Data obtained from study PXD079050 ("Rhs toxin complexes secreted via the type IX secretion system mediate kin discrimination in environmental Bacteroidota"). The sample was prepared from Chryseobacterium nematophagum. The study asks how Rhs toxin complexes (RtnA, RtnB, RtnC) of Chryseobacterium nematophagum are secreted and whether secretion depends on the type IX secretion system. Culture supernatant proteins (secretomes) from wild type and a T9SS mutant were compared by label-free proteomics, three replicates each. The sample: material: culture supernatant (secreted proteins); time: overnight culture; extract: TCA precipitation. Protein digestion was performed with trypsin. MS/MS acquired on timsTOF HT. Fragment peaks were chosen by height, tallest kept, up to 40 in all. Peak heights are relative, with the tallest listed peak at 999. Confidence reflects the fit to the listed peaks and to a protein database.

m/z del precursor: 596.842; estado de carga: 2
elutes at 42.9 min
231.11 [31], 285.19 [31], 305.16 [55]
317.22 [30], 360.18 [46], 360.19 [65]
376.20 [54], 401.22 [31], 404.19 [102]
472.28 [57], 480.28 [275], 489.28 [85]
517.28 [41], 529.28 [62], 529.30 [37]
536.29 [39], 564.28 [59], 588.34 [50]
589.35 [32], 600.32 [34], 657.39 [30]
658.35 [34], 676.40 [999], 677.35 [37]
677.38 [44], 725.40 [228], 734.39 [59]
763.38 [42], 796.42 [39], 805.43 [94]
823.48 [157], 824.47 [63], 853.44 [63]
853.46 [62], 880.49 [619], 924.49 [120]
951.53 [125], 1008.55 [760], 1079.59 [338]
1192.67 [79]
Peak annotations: 317.22 -> y3 +LGK, 480.28 -> y4 +Y, 676.40 -> y6 +PV, 823.48 -> y7 +F, 880.49 -> y8 +G, 951.53 -> y9 +A, 1008.55 -> y10 +G, 1079.59 -> y11 +A, 1192.67 -> p, 360.19 -> int(PVY), 401.22 -> int(GFPV)
Top candidate: IAGAGFPVYLGK (confidence 99%)
Molecular formula: C58H89N13O14; Share of listed intensity explained: 67%; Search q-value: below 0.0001; Measured neutral mass: 1191.669 Da; Stretches of unproven order: P7-V8, L10-K12